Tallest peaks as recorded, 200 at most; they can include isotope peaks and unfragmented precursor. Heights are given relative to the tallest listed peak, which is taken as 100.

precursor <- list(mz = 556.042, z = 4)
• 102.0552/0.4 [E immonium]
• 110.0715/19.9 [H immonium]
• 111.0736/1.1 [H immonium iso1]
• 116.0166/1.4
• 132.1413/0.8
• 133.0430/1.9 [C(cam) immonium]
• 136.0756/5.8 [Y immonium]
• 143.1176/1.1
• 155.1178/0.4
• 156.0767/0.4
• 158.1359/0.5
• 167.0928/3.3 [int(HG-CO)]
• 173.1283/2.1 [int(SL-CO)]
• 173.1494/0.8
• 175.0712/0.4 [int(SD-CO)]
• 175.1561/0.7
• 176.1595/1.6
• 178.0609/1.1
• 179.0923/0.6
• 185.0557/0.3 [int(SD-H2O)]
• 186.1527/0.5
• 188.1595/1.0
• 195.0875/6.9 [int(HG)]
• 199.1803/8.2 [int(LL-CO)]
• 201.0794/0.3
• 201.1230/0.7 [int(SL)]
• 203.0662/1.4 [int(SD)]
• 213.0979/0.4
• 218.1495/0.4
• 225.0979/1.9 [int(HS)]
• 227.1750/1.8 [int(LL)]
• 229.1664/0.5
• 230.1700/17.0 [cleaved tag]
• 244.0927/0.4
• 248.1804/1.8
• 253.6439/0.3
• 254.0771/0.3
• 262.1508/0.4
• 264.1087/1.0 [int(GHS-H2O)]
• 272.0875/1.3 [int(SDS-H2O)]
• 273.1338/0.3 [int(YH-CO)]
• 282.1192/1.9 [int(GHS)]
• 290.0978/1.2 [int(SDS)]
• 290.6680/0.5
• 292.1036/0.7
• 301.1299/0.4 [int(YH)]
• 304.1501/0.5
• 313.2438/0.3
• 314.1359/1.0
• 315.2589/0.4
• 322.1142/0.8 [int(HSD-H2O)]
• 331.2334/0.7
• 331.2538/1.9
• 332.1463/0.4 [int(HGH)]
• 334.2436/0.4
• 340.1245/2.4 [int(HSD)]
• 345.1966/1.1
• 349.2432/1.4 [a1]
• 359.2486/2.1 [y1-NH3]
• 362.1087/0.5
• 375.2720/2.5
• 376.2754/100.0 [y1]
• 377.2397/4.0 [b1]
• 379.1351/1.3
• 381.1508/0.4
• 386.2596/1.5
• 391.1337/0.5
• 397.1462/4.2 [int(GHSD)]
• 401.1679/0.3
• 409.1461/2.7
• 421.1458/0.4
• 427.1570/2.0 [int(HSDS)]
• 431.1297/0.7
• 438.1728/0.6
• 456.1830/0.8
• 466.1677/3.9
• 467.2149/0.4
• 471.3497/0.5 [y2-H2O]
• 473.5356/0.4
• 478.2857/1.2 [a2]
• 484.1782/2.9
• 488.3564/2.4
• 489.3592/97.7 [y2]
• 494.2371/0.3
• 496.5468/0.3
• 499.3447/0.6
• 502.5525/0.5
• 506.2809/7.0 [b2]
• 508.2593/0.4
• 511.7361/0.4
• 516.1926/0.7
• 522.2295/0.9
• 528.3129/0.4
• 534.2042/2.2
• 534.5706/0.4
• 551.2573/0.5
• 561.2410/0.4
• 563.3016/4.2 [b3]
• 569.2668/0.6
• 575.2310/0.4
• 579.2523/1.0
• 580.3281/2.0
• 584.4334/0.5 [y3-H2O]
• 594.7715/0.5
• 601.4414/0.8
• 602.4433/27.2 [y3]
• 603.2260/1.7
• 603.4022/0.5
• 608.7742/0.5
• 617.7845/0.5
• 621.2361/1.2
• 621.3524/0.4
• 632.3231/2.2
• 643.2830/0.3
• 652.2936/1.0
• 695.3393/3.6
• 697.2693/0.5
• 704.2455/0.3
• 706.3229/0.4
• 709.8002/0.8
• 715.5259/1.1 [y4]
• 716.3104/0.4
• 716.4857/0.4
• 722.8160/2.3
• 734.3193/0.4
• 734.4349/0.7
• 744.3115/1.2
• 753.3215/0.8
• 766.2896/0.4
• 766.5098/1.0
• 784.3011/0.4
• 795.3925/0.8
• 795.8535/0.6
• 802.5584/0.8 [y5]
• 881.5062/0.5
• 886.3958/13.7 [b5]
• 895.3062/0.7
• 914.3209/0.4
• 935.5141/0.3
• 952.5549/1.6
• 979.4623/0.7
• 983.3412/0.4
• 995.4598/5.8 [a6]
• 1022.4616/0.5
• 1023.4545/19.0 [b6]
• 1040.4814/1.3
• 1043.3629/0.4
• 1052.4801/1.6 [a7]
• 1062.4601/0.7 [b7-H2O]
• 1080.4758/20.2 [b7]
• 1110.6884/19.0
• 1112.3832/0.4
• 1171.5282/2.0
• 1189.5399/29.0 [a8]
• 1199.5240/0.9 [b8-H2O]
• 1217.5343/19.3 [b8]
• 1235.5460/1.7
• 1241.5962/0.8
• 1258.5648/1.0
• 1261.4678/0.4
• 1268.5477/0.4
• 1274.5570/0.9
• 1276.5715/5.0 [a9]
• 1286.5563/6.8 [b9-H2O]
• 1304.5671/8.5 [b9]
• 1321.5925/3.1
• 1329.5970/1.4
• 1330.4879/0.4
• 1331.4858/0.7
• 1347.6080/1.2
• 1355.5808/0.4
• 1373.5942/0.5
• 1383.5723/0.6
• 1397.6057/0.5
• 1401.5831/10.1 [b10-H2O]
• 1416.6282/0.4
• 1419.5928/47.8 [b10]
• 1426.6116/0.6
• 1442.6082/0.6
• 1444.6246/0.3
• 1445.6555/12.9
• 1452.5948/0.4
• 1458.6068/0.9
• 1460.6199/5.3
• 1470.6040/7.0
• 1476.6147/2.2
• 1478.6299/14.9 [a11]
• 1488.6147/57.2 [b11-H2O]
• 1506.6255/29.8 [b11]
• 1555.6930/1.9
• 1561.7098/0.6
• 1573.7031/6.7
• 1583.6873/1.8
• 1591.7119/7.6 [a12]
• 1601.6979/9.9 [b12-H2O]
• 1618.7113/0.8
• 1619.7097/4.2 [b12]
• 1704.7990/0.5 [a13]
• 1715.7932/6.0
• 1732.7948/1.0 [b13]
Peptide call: (tmt)-FEGC(cam)YHGHSDSLLIK(tmt)
Reliability: near certain, 99%
Mods: a TMT 6/10/11-plex tag on the N-terminus, carbamidomethylation on C4 and a TMT 6/10/11-plex tag on K15; Elemental formula: C94[13C]8H155N23[15N]2O28S; Calculated monoisotopic mass: 2220.1403 Da; Explained intensity: 79%; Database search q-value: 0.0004; Residues whose order the peaks leave open: C4-Y5

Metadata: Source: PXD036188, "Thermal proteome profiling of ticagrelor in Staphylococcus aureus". Source organism: Staphylococcus aureus. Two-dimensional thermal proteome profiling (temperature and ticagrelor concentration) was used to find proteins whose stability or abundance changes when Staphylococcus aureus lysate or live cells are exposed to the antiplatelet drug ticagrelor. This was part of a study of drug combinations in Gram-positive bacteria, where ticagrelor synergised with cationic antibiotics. Cells or lysate treated with ticagrelor doses, heated across a temperature range; soluble protein collected, processed by modified SP3, trypsin-digested, TMT-labelled, analysed by shotgun LC-MS/MS on a Q Exactive Orbitrap. The sample: tmt mix: ticagrelor doses and temperatures (2D thermal proteome profiling). Enzyme used for proteolysis: trypsin. These spectra were measured on Q Exactive.